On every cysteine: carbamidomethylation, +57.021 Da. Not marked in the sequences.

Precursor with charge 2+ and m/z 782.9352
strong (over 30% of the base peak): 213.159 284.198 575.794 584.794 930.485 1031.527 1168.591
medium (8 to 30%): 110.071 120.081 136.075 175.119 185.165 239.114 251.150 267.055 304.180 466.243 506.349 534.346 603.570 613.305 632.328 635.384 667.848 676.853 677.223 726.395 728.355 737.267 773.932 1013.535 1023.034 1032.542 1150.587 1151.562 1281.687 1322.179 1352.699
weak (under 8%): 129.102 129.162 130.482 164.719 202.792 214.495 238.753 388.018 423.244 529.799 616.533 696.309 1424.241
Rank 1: LVALHTFGLFYQR
Estimated confidence: 0.99
Mods: none | Theoretical neutral mass: 1563.8562 Da | Bonds covered: 9 of 12 | Measured neutral mass: 1563.856 Da | Stretches of unproven order: L1-V2, F7-G8, Y11-Q12
Peak labels: y8 (1031.527) | y9 (1168.591) | y7 (930.485) | b3 (284.198) | y9^2 (584.794) | y9-18^2 (575.794) | b2 (213.159) | immonium H (110.071) | precursor-18^2 (773.932) | y11^2 (676.853) | y11 (1352.699) | a2 (185.165) | y1 (175.119) | int LH (251.150) | y5 (726.395) | int HT (239.114) | b5 (534.346) | y4 (613.305) | y11-18^2 (667.848) | immonium F (120.081) | immonium Y (136.075) | y10 (1281.687) | y3 (466.243) | y9-18 (1150.587) | b6 (635.384) | y9-17 (1151.562) | y8-18 (1013.535) | y10-18^2 (632.328)

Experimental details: Sample details: run type: standard. These are HCD spectra. The peptides are synthetic standards.